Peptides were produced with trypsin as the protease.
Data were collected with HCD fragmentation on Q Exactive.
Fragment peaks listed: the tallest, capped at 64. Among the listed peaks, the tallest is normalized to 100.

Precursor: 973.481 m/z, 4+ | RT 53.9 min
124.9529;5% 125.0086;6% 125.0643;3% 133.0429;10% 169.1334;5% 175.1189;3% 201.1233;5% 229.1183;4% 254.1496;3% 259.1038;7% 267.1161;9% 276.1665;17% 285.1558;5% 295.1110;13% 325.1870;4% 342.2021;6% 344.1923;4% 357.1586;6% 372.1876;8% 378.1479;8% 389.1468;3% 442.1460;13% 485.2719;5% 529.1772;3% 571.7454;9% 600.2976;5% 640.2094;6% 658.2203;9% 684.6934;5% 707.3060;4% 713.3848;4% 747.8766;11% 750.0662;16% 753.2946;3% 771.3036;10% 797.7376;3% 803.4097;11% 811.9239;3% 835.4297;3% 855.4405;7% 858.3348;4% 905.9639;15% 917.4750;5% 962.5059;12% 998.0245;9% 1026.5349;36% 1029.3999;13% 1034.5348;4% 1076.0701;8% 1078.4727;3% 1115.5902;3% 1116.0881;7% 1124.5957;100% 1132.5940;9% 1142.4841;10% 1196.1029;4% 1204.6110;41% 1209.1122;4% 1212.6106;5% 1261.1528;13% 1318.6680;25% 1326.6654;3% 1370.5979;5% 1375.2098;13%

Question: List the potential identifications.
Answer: M(ox)FM(ox)SELSGNIIDIC(cam)PVGALTSKPYAFTARPWETR (confidence 99%)

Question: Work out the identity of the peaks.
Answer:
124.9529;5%[unassigned] 125.0086;6%[unassigned] 125.0643;3%[unassigned] 133.0429;10%[imm C(cam)] 169.1334;5%[unassigned] 175.1189;3%[y1] 201.1233;5%[int LS] 229.1183;4%[int ID] 254.1496;3%[int PVG] 259.1038;7%[int SGN] 267.1161;9%[a2] 276.1665;17%[y2] 285.1558;5%[int GNI] 295.1110;13%[b2] 325.1870;4%[int PVGA] 342.2021;6%[int IID] 344.1923;4%[unassigned] 357.1586;6%[int C(cam)PV] 372.1876;8%[int LSGN] 378.1479;8%[b3-CH4SO] 389.1468;3%[int DIC(cam)] 442.1460;13%[b3] 485.2719;5%[unassigned] 529.1772;3%[b4] 571.7454;9%[unassigned] 600.2976;5%[unassigned] 640.2094;6%[b5-H2O] 658.2203;9%[b5] 684.6934;5%[y18^3+] 707.3060;4%[b6-CH4SO] 713.3848;4%[unassigned] 747.8766;11%[y12^2+] 750.0662;16%[y20^3+] 753.2946;3%[b6-H2O] 771.3036;10%[b6] 797.7376;3%[unassigned] 803.4097;11%[y21^3+] 811.9239;3%[y13^2+] 835.4297;3%[unassigned] 855.4405;7%[y14^2+] 858.3348;4%[b7] 905.9639;15%[y15^2+] 917.4750;5%[unassigned] 962.5059;12%[y16^2+] 998.0245;9%[y17^2+] 1026.5349;36%[y18^2+] 1029.3999;13%[b9] 1034.5348;4%[unassigned] 1076.0701;8%[y19^2+] 1078.4727;3%[unassigned] 1115.5902;3%[y20-H2O^2+] 1116.0881;7%[y20-NH3^2+] 1124.5957;100%[y20^2+] 1132.5940;9%[unassigned] 1142.4841;10%[b10] 1196.1029;4%[y21-NH3^2+] 1204.6110;41%[y21^2+] 1209.1122;4%[unassigned] 1212.6106;5%[unassigned] 1261.1528;13%[y22^2+] 1318.6680;25%[y23^2+] 1326.6654;3%[unassigned] 1370.5979;5%[b12] 1375.2098;13%[y24^2+]

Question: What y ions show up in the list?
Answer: y1, y2, y12, y13, y14, y15, y16, y17, y18, y19, y20, y21, y22, y23 and y24.